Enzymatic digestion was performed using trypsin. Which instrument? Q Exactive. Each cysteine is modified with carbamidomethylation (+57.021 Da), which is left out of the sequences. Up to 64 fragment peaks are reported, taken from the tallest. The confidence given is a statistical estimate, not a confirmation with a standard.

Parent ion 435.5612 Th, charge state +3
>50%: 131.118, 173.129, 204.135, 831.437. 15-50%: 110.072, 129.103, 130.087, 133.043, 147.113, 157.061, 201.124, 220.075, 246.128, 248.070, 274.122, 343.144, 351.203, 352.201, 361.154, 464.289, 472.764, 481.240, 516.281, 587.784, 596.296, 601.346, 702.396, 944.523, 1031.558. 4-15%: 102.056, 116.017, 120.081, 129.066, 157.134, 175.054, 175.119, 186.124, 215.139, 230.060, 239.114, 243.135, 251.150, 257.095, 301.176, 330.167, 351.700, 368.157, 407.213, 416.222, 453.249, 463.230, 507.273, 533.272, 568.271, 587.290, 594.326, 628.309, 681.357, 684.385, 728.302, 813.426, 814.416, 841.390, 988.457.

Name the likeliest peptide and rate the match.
{"ICSLETHLFGK": "85%", "ICSLETHIFGK": "15%"}
I/L variants: identical fragment masses.

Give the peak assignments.
E immonium 102.06; H immonium 110.07; F immonium 120.08; y1-H2O 129.10; y1-NH3 130.09; C(cam) immonium 133.04; y1 147.11; internal SL-CO 173.13; y2-H2O 186.12; internal SL 201.12; y2 204.14; internal LE-CO 215.14; internal CS-CO 220.08; internal CS-H2O 230.06; internal TH 239.11; internal LE 243.14; a2 246.13; internal CS 248.07; internal HL 251.15; b2 274.12; y5 2+ 301.18; internal SLE 330.17; b3-H2O 343.14; y3 351.20; y6 2+ 351.70; internal THL 352.20; b3 361.15; internal ETH 368.16; y7-H2O 2+ 407.21; y7 2+ 416.22; y4 464.29; y8 2+ 472.76; internal LETH 481.24; y9-H2O 2+ 507.27; y9 2+ 516.28; y10-H2O 2+ 587.29; y10-NH3 2+ 587.78; y10 2+ 596.30; y5 601.35; y6-H2O 684.39; y6 702.40; y7-H2O 813.43; y7-NH3 814.42; y7 831.44; b7 841.39; y8 944.52; y9 1031.56